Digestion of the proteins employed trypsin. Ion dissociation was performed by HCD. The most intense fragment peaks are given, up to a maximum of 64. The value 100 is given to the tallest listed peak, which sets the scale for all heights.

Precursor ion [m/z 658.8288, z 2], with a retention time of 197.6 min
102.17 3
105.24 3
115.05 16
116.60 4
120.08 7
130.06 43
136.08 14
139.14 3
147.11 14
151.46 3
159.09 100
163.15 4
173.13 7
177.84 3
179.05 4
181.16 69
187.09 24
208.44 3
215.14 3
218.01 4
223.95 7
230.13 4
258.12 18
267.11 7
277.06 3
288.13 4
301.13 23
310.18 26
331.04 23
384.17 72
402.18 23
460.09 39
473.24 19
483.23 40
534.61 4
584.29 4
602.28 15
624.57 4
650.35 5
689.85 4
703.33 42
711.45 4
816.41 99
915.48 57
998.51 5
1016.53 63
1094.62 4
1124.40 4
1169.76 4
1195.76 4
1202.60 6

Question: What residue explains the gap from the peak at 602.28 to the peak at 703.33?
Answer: The interval measures 101.05 and matches threonine (T), residue mass 101.05.

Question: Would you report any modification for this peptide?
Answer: Yes, the peptide bears carbamylation on the N-terminus.

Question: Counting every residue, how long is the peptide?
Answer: 10 residues long.

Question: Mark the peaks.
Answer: b1 (115.05), immonium Y (136.08), y1 (147.11), immonium W (159.09), LT internal (215.14), WT internal (288.13), b2 (301.13), y2 (310.18), b3-H2O (384.17), b3 (402.18), y3 (473.24), b4-H2O (483.23), y4 (602.28), y5 (703.33), y6 (816.41), y7 (915.48), y8-H2O (998.51), y8 (1016.53), y9 (1202.60)

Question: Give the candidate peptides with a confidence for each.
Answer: (carb)-AWTVLTEYYK
Assignment confidence: 0.99

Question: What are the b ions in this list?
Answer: b1, b2 and b3.